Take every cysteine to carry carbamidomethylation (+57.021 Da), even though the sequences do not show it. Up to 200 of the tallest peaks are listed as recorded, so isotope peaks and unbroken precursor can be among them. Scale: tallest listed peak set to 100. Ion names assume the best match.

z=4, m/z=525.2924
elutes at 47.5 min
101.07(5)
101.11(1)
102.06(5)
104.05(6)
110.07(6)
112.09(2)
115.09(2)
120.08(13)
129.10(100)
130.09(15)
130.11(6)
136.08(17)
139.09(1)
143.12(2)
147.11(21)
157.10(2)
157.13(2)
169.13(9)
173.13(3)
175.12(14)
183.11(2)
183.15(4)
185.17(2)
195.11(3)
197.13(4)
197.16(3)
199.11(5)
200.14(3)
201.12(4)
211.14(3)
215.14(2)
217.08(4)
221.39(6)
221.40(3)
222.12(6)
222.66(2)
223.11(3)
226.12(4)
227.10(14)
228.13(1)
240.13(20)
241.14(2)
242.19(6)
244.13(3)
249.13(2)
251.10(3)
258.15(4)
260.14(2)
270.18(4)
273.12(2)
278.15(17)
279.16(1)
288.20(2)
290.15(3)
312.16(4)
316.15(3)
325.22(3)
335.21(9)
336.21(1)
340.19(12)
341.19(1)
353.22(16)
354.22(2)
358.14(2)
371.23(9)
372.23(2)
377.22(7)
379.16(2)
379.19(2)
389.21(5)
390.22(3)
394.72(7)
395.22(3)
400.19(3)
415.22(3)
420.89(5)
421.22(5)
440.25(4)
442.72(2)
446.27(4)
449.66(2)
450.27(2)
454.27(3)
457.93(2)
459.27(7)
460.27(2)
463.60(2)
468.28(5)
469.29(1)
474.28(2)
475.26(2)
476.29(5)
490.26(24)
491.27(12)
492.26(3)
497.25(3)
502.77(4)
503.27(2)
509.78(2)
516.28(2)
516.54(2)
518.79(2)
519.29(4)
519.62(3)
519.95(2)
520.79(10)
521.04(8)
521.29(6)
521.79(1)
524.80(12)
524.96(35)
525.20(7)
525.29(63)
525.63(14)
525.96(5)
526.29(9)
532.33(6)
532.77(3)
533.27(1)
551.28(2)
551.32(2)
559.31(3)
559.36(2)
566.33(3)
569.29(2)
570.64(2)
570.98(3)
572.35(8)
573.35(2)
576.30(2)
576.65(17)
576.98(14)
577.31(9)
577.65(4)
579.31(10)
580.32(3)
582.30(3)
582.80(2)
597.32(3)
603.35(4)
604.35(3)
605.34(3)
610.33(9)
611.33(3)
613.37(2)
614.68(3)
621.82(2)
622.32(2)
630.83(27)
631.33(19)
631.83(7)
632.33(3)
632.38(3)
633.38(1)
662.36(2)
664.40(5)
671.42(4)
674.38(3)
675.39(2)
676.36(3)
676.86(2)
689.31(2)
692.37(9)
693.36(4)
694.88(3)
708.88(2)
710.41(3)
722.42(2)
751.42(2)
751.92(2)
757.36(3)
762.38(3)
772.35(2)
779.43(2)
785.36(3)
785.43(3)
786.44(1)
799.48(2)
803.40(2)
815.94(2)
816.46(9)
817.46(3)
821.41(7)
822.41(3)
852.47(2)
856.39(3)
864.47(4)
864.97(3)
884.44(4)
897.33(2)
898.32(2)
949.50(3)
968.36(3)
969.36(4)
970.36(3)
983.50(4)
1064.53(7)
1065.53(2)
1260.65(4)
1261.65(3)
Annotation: y1-H2O 129.10; prec++++ 525.29; y11++ 630.83; y1 147.11; b2-H2O 240.13; y11++ M+1 631.33; y2 278.15; y15+++ 576.65; b3-H2O 353.22; y1-NH3 130.09; y15+++ M+1 576.98; internal LPE 340.19; b5-H2O 579.31; prec-H2O++++ 520.79; y6 692.37; b3 371.23; y15+++ M+2 577.31; prec-NH3++++ 521.04; y9 1064.53; y4-NH3 459.27; y11++ M+2 631.83; y7 821.41; y3 377.22; prec-NH3++++ M+1 521.29; Imm-M 104.05; y1-H2O M+1 130.11; a1 102.06; internal PELKPV 664.40; y11+++ 420.89; y11+++ M+1 421.22; y4 476.29; b4 468.28; b2 258.15; y15+++ M+3 577.65; y15++ 864.47; internal PVD 312.16; y11 1260.65; internal KPVD 440.25; internal KPV 325.22; internal SEV 316.15; b5 597.32; y9++ 532.77; y7 M+1 822.41; y11 M+1 1261.65; y8 949.50; b5-H2O M+1 580.32; y12++ 694.88; y10++ 582.30; y5 605.34; y15++ M+1 864.97; internal SEVV 415.22; b10-H2O++ 566.33; y11++ M+3 632.33; b6 710.41; y11-H2O++ 621.82; b3-H2O M+1 354.22; y9 M+1 1065.53; y2-H2O 260.14; y7-H2O 803.40; y10++ M+1 582.80; b15-H2O++ 852.47; y13++ 751.42; y14++ 815.94; internal PVDKE 569.29; b4-H2O 450.27; y13++ M+1 751.92; y11-H2O++ M+1 622.32; b2-H2O M+1 241.14; b3 M+1 372.23; y8++ 475.26; y4-NH3 M+1 460.27; b4 M+1 469.29; Imm-K 101.11; internal LPE M+1 341.19; y2 M+1 279.16; y9++ M+1 533.27
Peptide call: EKLPELKPVDKESEVVMK
Certainty: confident
Competing matches: nothing close
Formula: C93H160N22O30S
Calculated monoisotopic mass: 2097.1391 Da
Explained intensity: 53%
Backbone bonds with an ion: 16 of 17
Protein: ATP-binding cassette sub-family F member 3 (ABCF3, Q9NUQ8)
Protein's organism: Homo sapiens
Order not fixed by the main ion series: E1-K2

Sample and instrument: Organism: Homo sapiens. Conditions of this sample: material: bladder tissue; method: LC-MS/MS, Q Exactive HF. The technique used to fragment the peptides was HCD.